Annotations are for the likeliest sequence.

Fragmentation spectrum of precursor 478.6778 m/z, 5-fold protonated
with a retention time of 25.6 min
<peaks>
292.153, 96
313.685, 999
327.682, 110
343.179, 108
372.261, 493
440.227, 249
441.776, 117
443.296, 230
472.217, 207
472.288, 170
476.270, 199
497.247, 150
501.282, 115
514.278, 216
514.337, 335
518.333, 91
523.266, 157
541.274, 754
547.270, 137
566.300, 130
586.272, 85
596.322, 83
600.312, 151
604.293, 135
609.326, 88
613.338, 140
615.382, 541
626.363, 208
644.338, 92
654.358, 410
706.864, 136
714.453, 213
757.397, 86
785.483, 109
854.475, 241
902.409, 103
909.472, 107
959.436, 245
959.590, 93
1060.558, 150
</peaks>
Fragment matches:
  372.261 y3 +PKK
  443.296 y4 +A
  514.337 y5 +A
  615.382 y6 +T
  714.453 y7 +V
  785.483 y8 +A
  441.776 y9²⁺ +P
  440.227 b4
  541.274 b5 +T
  654.358 b6 +I
  327.682 b6²⁺
  523.266 b5-H2O
  626.363 a6
Proposed peptide: GPERTIPITREEKPAVTAAPKK (0.90)
PTMs: none
Chemical formula: C105H181N31O32
Calculated mass: 2388.3489 Da
Precursor error: +1.6 ppm
Matched intensity: 46%
Bond coverage: 10 of 21
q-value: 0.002
Neutral mass: 2388.353 Da
Order not shown by the fragments: G1-R4, P7-K13, P20-K22

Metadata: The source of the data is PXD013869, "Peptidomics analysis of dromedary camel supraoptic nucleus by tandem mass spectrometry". The sample comes from Camelus dromedarius. Sample details: run type: fraction series; material: supraoptic nucleus; setting: winter; extract: aqueous 2,5-dihydroxybenzoic acid extract, C18 HPLC fraction. Measurement was carried out with no protease digestion. The mass spectrometer was impact HD.